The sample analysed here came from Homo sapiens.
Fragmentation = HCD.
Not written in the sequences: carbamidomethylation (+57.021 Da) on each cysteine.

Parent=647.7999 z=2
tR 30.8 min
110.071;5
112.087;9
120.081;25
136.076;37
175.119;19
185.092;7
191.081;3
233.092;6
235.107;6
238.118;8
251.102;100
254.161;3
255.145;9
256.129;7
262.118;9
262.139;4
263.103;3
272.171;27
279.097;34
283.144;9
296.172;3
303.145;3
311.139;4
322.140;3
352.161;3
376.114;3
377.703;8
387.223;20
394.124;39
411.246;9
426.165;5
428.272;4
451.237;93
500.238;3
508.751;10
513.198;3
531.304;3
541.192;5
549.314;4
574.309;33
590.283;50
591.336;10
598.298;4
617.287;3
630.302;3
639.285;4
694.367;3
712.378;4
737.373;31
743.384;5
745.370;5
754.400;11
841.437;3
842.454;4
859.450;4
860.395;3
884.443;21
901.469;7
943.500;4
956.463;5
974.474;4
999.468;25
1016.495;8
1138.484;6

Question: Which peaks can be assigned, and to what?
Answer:
112.087: imm R-NH3
120.081: imm F
136.076: imm Y
175.119: y1
235.107: internal DF-CO
251.102: a2
254.161: y2-H2O
255.145: y2-NH3
263.103: internal DF
272.171: y2
279.097: b2
283.144: internal FY-CO
296.172: y4 2+
311.139: internal FY
376.114: b3-H2O
377.703: y5 2+
394.124: b3
411.246: y3-NH3
426.165: internal YDF
428.272: y3
451.237: y6 2+
500.238: y7-NH3 2+
508.751: y7 2+
513.198: a4
541.192: b4
574.309: y4-NH3
590.283: y8 2+
591.336: y4
630.302: internal FYYR
639.285: precursor-NH3 2+
737.373: y5-NH3
754.400: y5
884.443: y6-NH3
901.469: y6
999.468: y7-NH3
1016.495: y7

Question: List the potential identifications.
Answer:
* DYDFYYRPR (prob. 0.99)